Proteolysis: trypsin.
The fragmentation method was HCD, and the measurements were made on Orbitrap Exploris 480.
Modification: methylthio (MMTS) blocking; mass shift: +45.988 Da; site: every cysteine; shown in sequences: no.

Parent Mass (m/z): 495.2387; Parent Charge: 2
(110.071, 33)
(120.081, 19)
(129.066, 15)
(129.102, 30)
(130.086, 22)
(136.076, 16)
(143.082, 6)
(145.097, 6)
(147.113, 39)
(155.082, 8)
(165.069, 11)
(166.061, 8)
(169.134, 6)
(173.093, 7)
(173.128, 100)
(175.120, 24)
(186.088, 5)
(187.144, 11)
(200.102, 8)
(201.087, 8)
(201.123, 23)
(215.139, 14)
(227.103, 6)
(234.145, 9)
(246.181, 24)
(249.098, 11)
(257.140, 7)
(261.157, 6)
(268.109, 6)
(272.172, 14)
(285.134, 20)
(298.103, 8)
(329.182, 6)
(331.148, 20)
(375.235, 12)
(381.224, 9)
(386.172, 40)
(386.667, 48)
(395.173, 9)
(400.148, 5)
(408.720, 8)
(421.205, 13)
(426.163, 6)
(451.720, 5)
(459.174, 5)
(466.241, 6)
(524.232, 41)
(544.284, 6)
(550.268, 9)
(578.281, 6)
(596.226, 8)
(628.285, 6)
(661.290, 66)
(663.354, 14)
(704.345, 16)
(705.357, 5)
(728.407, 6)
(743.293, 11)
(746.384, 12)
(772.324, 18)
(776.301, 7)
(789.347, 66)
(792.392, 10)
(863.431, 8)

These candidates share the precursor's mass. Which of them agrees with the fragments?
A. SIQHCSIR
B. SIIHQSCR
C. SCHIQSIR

Answer: A, SIQHCSIR. In terms of matched b and y ions, the counts are 10 for A, 5 for B and 3 for C.

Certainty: almost certain
What each peak is: 175.120: y1 | 375.235: y3 | 524.232: y4 | 661.290: y5 | 331.148: y5^2 | 789.347: y6 | 451.720: y7^2 | 201.123: b2 | 329.182: b3 | 466.241: b4 | 772.324: y6-NH3 | 386.172: y6-H2O^2 | 386.667: y6-NH3^2 | 173.128: a2 | 110.071: imm. H